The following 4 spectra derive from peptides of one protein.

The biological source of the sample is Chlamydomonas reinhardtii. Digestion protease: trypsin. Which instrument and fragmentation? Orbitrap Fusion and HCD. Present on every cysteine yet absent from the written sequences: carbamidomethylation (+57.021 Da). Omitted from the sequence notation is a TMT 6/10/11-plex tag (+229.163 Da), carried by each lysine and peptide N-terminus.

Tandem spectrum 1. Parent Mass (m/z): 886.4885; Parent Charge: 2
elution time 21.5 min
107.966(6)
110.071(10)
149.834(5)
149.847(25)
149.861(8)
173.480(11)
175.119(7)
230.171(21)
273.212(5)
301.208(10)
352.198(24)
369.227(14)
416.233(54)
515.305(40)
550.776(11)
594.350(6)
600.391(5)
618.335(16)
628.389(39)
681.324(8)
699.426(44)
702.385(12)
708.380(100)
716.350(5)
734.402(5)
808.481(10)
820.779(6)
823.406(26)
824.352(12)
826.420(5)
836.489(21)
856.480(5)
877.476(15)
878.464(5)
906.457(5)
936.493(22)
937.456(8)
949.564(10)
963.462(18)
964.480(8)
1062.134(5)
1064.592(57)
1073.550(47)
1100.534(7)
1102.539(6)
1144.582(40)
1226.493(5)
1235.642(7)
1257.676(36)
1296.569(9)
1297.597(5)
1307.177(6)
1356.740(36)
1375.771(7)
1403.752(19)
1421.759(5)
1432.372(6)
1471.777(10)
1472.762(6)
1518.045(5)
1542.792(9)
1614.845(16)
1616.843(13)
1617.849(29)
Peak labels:
708.380 → y8
1064.592 → b8
416.233 → b2
1073.550 → y11
699.426 → b5
1144.582 → y12
515.305 → b3
628.389 → b4
1257.676 → y13
1356.740 → y14
823.406 → y9
352.198 → y3-NH3
936.493 → y10
230.171 → cleaved tag
836.489 → b6
1403.752 → b13
618.335 → b11(2+)
877.476 → precursor-H2O(2+)
369.227 → y3
702.385 → b13(2+)
110.071 → imm H
301.208 → b1
1471.777 → y15
949.564 → b7
175.119 → y1
273.212 → a1
600.391 → a4
Hits:
#1 ADVLAHIDGGGPAPPR (very high, 99%)

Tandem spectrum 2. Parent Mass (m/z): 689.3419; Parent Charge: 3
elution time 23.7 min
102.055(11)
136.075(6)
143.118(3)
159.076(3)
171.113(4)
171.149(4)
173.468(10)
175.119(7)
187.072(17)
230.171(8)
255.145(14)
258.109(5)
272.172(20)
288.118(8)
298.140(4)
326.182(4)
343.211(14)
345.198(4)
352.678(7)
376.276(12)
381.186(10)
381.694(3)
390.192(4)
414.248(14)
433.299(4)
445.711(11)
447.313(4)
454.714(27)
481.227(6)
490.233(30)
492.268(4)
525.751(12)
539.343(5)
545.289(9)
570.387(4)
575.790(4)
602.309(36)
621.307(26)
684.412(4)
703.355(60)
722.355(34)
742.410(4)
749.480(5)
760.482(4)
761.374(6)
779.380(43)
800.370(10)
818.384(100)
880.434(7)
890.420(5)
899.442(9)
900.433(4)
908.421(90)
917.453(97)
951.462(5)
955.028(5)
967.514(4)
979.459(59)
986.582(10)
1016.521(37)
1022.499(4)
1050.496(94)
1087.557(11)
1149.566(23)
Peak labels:
818.384 → y8
917.453 → y9
1050.496 → b8
908.421 → b6
703.355 → y7
979.459 → b7
779.380 → b5
1016.521 → y10
602.309 → y6
722.355 → b4
621.307 → b3
1149.566 → b9
272.172 → y2
187.072 → GE internal
343.211 → y3
255.145 → y2-NH3
414.248 → y4
1087.557 → y11
102.055 → imm E
800.370 → y8-H2O
545.289 → y5
899.442 → y9-H2O
230.171 → cleaved tag
288.118 → ETG internal
175.119 → y1
761.374 → b5-H2O
258.109 → GEA internal
951.462 → a7
345.198 → b1
492.268 → b2
1022.499 → a8
900.433 → y9-NH3
326.182 → y3-NH3
171.113 → AV internal
159.076 → TG internal
143.118 → AV-CO internal
Hits:
#1 DFETGEAAVVDTGMAAPR (very high, 99%)

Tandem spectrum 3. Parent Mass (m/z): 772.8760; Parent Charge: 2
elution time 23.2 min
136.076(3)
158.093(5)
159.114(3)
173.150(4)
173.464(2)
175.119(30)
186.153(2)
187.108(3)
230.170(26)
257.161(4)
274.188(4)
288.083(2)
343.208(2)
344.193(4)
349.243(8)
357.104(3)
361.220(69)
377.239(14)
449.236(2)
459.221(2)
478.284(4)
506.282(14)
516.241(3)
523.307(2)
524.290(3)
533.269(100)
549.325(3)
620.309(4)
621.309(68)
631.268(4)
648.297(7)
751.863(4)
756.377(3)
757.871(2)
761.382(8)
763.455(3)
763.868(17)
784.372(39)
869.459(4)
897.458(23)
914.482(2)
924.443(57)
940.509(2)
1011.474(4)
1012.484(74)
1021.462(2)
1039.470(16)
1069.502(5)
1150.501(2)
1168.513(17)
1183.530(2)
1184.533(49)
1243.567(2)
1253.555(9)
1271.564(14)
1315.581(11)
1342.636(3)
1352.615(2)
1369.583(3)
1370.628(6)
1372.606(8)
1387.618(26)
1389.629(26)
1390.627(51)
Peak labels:
533.269 → y5
1012.484 → b6
361.220 → y3
621.309 → b3
924.443 → y8
1184.533 → b8
784.372 → b4
175.119 → y1
230.170 → cleaved tag
897.458 → b5
1168.513 → y10
763.868 → precursor-H2O(2+)
1039.470 → y9
506.282 → b2
377.239 → b1
1271.564 → b9
1253.555 → b9-H2O
761.382 → y7
349.243 → a1
648.297 → y6
1370.628 → b10
1069.502 → b7
158.093 → y1-NH3
478.284 → a2
274.188 → y2
344.193 → y3-NH3
257.161 → y2-NH3
631.268 → y6-NH3
869.459 → a5
187.108 → SV internal
516.241 → y5-NH3
756.377 → a4
1342.636 → a10
159.114 → SV-CO internal
136.076 → imm Y
288.083 → DGD internal
1021.462 → y9-H2O
1150.501 → y10-H2O
1243.567 → a9
1352.615 → b10-H2O
343.208 → y3-H2O
459.221 → y4-NH3
Hits:
#1 FEDYIDGDSVR (very high, 99%)

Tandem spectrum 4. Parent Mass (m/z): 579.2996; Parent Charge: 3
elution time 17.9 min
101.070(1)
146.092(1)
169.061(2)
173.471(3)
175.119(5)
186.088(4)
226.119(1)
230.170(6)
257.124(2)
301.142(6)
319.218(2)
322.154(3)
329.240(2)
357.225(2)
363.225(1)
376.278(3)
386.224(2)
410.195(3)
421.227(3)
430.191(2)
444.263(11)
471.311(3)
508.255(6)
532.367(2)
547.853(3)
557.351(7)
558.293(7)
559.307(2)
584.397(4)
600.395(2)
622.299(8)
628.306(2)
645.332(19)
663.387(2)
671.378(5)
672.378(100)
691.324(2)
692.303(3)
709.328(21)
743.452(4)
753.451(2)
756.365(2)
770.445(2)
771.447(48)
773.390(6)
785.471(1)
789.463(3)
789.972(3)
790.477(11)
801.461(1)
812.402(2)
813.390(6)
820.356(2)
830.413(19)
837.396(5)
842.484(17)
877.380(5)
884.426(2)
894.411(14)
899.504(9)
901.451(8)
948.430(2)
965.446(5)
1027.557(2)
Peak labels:
672.378 → b4
771.447 → b5
709.328 → y6
645.332 → y6-CH4SO
830.413 → y8-CH4SO
842.484 → b6
894.411 → y8
444.263 → b2
899.504 → b7
901.451 → y9-CH4SO
622.299 → y5
557.351 → b3
773.390 → y7-CH4SO
508.255 → y4
230.170 → cleaved tag
877.380 → y8-NH3
175.119 → y1
837.396 → y7
965.446 → y9
186.088 → GQ internal
743.452 → a5
322.154 → y2
421.227 → y3
410.195 → y7-H2O(2+)
692.303 → y6-NH3
820.356 → y7-NH3
329.240 → b1
357.225 → y3-CH4SO
1027.557 → b8
948.430 → y9-NH3
691.324 → y6-H2O
257.124 → AGQ internal
101.070 → imm Q
Hits:
#1 VDLDVAGQSNSVM[Oxidation]R (very high, 99%)

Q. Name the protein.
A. Amine oxidase (CHLRE_13g572750v5, A0A2K3CZT6).

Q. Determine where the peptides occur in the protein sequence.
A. ADVLAHIDGGGPAPPR (122-137), VDLDVAGQSNSVMR (623-636), FEDYIDGDSVR (757-767), DFETGEAAVVDTGMAAPR (825-842).

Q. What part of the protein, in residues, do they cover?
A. They cover 59 of 869 residues (7%).